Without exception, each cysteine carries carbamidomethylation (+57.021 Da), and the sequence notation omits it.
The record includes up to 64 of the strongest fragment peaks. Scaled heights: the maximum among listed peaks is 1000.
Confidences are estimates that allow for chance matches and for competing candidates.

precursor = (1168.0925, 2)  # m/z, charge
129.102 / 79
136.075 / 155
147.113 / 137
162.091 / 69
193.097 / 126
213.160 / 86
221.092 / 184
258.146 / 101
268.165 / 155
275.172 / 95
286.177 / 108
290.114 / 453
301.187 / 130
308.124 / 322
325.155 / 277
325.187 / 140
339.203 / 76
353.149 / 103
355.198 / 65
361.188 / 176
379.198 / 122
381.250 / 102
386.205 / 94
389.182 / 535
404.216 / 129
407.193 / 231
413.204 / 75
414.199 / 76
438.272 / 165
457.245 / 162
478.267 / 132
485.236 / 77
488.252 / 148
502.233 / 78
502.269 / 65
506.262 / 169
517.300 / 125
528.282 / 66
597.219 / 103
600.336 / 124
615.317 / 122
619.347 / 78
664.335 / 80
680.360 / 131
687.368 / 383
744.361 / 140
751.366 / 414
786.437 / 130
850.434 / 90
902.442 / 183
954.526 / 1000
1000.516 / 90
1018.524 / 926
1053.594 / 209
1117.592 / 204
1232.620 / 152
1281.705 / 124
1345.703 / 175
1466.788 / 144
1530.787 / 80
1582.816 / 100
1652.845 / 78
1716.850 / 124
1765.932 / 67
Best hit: GYSVVLADGQLDVPAVSM(ox)LEQK
Estimated confidence: confident
Mods: oxidation on M18
Elemental formula: C102H167N25O35S
Mass error: -3.1 ppm
Observed mass: 2334.170 Da
What each peak is: y1-H2O 129.102 | imm Y 136.075 | y1 147.113 | a2 193.097 | VL internal 213.160 | b2 221.092 | y2-NH3 258.146 | VPA internal 268.165 | y2 275.172 | SVV internal 286.177 | b3-H2O 290.114 | b3 308.124 | PAVS internal 355.198 | a4 379.198 | y3-H2O 386.205 | b4-H2O 389.182 | y3 404.216 | b4 407.193 | DGQL internal 414.199 | a5 478.267 | b5-H2O 488.252 | PAVSM(ox) internal 502.233 | b5 506.262 | y4 517.300 | y5-CH4SO 600.336 | PAVSM(ox)L internal 615.317 | b6 619.347 | y5 664.335 | y6-CH4SO 687.368 | y6 751.366 | y7-CH4SO 786.437 | y7 850.434 | y9-CH4SO 954.526 | y9-H2O 1000.516 | y9 1018.524 | y10-CH4SO 1053.594 | y10 1117.592 | y11 1232.620 | y12-CH4SO 1281.705 | y12 1345.703 | y14-CH4SO 1466.788 | y14 1530.787 | y16-CH4SO 1652.845 | y16 1716.850 | y17-CH4SO 1765.932

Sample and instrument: This one is from Prevotella intermedia ATCC 25611 = DSM 20706. Conditions of this sample: strain: ATCC 25611; medium: brain-heart infusion and tryptic soy broth with hemin, vitamin K and cysteine; time: 24 h growth. Enzyme: trypsin. Source instrument: Orbitrap Fusion Lumos.